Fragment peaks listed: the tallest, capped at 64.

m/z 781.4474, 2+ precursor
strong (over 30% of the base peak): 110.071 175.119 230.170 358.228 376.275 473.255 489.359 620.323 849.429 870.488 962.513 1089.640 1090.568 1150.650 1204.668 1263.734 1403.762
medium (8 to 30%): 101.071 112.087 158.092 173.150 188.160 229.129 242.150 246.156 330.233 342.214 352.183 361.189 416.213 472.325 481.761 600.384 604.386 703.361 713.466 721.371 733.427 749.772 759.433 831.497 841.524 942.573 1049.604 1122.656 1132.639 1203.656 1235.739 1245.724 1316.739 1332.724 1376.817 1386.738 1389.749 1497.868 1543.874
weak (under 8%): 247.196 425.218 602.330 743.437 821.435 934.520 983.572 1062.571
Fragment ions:
175.119 y1 +R
246.156 y2 +A
472.325 y4 +LL
600.384 y5 +Q
713.466 y6 +L
841.524 y7 +Q
942.573 y8 +T
1089.640 y9 +F
1204.668 y10 +D
358.228 b1 +[TMT6plex]-Q
473.255 b2 +D
620.323 b3 +F
721.371 b4 +T
849.429 b5 +Q
962.513 b6 +L
1090.568 b7 +Q
1203.656 b8 +L
1316.739 b9 +L
158.092 y1-NH3
229.129 y2-NH3
342.214 y3-NH3
703.361 b4-H2O
330.233 a1
821.435 a5
934.520 a6
1062.571 a7
242.150 int. QL
101.071 Q immonium
112.087 R-NH3 immonium
230.170 tag ion
ID: [TMT6plex]-QDFTQLQLLAR (0.99)
Modified residues: a TMT 6/10/11-plex tag on the N-terminus | Molecular formula: C67[13C]4H117N18[15N]O20 | Calculated mass: 1560.8827 Da | Share of listed intensity explained: 60% | Bond coverage: 10 of 10 | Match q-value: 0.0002 | Precursor neutral mass: 1560.880 Da | Order taken from the database: none

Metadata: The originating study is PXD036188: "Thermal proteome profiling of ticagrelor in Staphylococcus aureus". The sample under study is from Staphylococcus aureus. Sample details: tmt mix: ticagrelor doses and temperatures (2D thermal proteome profiling). Protein digestion was performed with trypsin. The spectra were recorded on Q Exactive.